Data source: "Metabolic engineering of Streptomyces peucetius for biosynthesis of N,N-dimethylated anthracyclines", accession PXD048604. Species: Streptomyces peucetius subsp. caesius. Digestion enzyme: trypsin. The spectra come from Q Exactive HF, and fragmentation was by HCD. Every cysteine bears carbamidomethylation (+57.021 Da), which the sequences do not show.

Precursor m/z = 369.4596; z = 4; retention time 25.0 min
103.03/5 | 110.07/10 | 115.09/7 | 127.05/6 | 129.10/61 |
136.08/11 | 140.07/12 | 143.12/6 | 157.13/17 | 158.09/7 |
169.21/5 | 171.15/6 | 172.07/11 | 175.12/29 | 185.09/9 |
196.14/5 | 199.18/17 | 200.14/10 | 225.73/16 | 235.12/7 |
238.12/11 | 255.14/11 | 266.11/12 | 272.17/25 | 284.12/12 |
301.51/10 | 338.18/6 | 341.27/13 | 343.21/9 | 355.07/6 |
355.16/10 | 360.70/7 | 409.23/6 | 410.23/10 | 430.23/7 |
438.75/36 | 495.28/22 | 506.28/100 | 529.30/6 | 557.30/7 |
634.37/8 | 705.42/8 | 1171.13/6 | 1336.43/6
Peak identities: y1+ = 175.12, y2+ = 272.17, y4+ = 506.28, y5+ = 634.37, y6+ = 705.42, y7++ = 410.23, y8++ = 438.75, y9++ = 495.28, y1-NH3+ = 158.09, y2-NH3+ = 255.14, y8-NH3++ = 430.23, b3-H2O+ = 284.12, b4-H2O+ = 355.16, int GN = 172.07, int AK = 200.14, int PH = 235.12, imm(H) = 110.07
Likeliest peptide: ETAALLGNAKPHPR
ID confidence: firm, 99%
Not ruled out: n/a
Modifications: none; Elemental formula: C64H107N21O19; Theoretical neutral mass: 1473.8052 Da; Error: +2.8 ppm; Intensity explained: 53%; Measured neutral mass: 1473.809 Da